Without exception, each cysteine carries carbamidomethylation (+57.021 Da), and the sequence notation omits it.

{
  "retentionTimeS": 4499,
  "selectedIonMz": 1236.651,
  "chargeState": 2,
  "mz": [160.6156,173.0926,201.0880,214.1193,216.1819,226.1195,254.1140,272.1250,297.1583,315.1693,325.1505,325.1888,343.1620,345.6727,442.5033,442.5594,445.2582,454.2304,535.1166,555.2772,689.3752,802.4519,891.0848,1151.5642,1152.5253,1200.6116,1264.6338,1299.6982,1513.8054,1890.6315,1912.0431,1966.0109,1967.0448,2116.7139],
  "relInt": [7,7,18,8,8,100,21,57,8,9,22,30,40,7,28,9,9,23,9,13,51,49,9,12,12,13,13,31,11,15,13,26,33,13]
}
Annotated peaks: 173.0926 [a2]; 201.0880 [b2]; 214.1193 [int. AAA]; 226.1195 [int. PQ]; 254.1140 [b3-H2O]; 272.1250 [b3]; 315.1693 [a4]; 325.1505 [b4-H2O]; 325.1888 [int. VPQ]; 343.1620 [b4]; 445.2582 [y4]; 454.2304 [int. PQVE]; 555.2772 [int. PQVET]; 689.3752 [y6]; 802.4519 [y7]; 1151.5642 [y10]; 1264.6338 [y11]
Assignment: EAAAVPQVETIVLSM(+15.99)DLPFAQAR
Assignment confidence: highly likely
Alternatives: none close
Calculated mass: 2471.2730 Da | Matched intensity: 66% | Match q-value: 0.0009 | Order taken from the database: E1-A2, V5-V12, S14-D16, P18-F19, A20-R23

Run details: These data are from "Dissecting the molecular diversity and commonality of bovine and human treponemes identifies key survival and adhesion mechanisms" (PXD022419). Conditions of this sample: material: cell pellet. Proteins were digested with trypsin. The data come from Q Exactive.